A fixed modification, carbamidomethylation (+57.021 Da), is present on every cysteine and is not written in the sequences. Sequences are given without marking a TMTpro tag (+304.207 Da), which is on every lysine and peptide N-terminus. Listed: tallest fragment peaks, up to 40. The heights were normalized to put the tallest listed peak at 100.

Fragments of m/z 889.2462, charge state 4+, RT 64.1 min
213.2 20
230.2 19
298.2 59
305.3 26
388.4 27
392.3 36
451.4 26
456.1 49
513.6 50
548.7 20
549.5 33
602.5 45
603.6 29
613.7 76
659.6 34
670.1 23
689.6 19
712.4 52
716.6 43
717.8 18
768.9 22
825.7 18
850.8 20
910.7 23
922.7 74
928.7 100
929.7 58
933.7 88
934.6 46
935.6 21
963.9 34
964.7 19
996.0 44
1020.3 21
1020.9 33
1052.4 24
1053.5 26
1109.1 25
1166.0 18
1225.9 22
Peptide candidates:
1. SPLGGPDPAELLLM(ox)GSYLGKPGPPEPALR 0.90
Modified residues: oxidation on M14; Precursor error: +1.3 ppm; Explained intensity: 52%; Cleavages seen: 12 of 28; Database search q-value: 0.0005; Source protein: Nuclear envelope pore membrane protein POM 121 (Pom121, Q8K3Z9); Stretches of unproven order: P2-L3, P6-P8, A9-E10, M14-Y17, G19-K20, P21-R29
Identified fragments:
* 928.7 = b_7 or b_16++
* 933.7 = y_9
* 613.7 = b_10++
* 712.4 = y_11++
* 513.6 = b_8++
* 934.6 = y_9 iso1
* 602.5 = b_3
* 996.0 = y_16++
* 716.6 = b_5
* 392.3 = b_1
* 659.6 = b_4
* 1109.1 = y_18++
* 1052.4 = y_17++
* 910.7 = b_7-H2O
* 670.1 = b_11++
* 1225.9 = b_10
* 768.9 = y_12++

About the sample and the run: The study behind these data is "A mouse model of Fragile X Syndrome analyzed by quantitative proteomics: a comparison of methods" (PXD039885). The sample was obtained from Mus musculus. Sample conditions: material: cerebellum; tmt mix: wild type and Fmr1 knockout. Digestion of the proteins employed trypsin. Mass spectrometer Orbitrap Eclipse, fragmentation HCD. Low-resolution MS/MS; allow 0.5 m/z on fragment masses.